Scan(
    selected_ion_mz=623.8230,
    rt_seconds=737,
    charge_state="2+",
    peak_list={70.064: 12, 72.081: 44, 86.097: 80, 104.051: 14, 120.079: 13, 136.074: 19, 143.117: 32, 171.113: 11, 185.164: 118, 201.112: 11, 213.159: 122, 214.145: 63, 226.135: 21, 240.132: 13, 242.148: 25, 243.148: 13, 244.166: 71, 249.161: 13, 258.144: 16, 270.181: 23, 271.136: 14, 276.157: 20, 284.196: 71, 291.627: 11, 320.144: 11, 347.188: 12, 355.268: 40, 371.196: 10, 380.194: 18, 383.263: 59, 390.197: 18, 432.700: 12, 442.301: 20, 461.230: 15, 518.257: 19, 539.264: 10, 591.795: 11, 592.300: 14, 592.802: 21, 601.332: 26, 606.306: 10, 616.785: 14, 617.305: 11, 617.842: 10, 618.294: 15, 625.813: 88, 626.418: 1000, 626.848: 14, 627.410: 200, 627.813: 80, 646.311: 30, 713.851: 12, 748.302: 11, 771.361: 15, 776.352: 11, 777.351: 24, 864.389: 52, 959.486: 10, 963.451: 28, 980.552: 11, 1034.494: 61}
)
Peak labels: y2 +EK at 276.16, y3 +N at 390.20, y4 +A at 461.23, y6 +GQ at 646.31, y7 +M at 777.35, y8 +S at 864.39, y8^2 at 432.70, y9 +V at 963.45, y10 +A at 1034.49, b2 +IV at 213.16, b3 +A at 284.20, b4 +V at 383.26, b6 +SM at 601.33, y2-18 at 258.14, a2 at 185.16, a4 at 355.27, int. VAV at 270.18, imm V at 72.08, imm L/I at 86.10, imm M at 104.05
Top candidate: IVAVSMGQANEK (very strong)
Chemical formula: C52H91N15O18S | Calculated monoisotopic mass: 1245.6387 Da | Share of listed intensity explained: 30% | Bonds covered: 8 of 11 | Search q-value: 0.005 | Protein: Particulate methane monooxygenase, B subunit (pmoB, G4SZ64) | Protein positions: 246-257 | Taxon: Methylotuvimicrobium alcaliphilum | Cleavage: one end was not made by the enzyme | Order not fixed by the main ion series: I1-V2, G7-Q8, E11-K12

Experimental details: The analysed material came from Methylotuvimicrobium alcaliphilum 20Z. Experimental condition: material: cells; medium: Pi medium with methane. The peptides result from digestion with trypsin. Source instrument: 6550 iFunnel Q-TOF LC/MS.